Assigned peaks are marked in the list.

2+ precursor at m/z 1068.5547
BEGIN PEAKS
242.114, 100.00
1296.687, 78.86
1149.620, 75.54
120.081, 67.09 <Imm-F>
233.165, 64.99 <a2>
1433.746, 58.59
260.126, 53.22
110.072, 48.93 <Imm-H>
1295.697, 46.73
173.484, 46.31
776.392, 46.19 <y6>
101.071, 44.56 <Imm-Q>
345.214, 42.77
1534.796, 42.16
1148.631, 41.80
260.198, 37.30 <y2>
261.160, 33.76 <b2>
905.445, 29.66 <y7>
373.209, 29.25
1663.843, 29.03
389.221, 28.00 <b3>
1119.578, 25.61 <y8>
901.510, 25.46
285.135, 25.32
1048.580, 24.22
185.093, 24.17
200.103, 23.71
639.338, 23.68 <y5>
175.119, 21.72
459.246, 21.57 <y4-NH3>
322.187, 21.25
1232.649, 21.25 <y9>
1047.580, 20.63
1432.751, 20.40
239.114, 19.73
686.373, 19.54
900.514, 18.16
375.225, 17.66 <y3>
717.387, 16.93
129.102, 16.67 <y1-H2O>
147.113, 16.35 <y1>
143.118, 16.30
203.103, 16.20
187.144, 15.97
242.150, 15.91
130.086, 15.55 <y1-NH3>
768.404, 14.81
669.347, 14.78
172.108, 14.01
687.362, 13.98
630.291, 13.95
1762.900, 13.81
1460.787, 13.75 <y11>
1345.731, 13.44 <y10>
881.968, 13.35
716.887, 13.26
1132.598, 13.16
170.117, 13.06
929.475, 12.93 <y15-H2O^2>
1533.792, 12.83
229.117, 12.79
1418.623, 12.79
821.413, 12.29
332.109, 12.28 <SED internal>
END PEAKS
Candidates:
  FLQASEDLLK(hib)EHYTDLK [90%]
Modifications: hydroxyisobutyrylation on K10; Molecular formula: C97H150N22O32; Calculated monoisotopic mass: 2135.0787 Da; Precursor mass error: +7.6 ppm; Bond coverage: 12 of 16; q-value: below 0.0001; Observed mass: 2135.095 Da; Residues the ladder does not order: F1-L2, A4-E6, Y13-T14

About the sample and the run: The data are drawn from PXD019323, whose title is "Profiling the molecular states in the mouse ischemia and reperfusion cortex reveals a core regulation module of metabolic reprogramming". The sample analysed here came from Mus musculus. The digestion used trypsin. Setup: Q Exactive Plus, HCD.